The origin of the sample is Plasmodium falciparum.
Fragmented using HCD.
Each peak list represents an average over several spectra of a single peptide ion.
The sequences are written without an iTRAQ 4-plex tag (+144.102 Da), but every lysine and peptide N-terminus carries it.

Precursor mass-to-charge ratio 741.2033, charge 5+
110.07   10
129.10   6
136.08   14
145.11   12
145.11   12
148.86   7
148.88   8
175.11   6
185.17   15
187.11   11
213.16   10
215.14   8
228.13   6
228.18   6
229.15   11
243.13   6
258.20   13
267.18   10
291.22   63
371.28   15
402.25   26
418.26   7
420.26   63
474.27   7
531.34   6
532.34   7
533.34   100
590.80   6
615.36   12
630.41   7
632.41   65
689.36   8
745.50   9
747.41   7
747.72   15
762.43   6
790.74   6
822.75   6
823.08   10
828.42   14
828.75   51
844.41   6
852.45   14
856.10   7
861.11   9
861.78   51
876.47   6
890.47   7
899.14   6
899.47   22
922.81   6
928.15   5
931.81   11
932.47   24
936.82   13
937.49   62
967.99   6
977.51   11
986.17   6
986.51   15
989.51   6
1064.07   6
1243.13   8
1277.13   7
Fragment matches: Imm-Y (136.08), tag ion (145.11), internal VL-CO (185.17), internal VL (213.16), internal LE-CO (215.14), internal LN (228.13), internal LE (243.13), b1 (258.20), y3^2 (267.18), y1 (291.22), b2 (371.28), y2-H2O (402.25), y2 (420.26), internal VLNF (474.27), y3 (533.34), y4 (632.41), y5 (745.50), b15^3 (747.72), b5 (762.43), b16^3 (790.74), b17^3 (828.75), b18^3 (861.78), b6 (876.47), b19^3 (899.47), b20^3 (937.49), b21^3 (986.51)
Ranking:
  IIYNNNFDDVNKKDDENVLNFLVLEK (99%)
Modified residues: only the fixed ones | Theoretical neutral mass: 3700.9799 Da | Share of listed intensity explained: 68% | Bond coverage: 15 of 25 | Protein's organism: Plasmodium falciparum | Order taken from the database: Y3-N5, F7-D15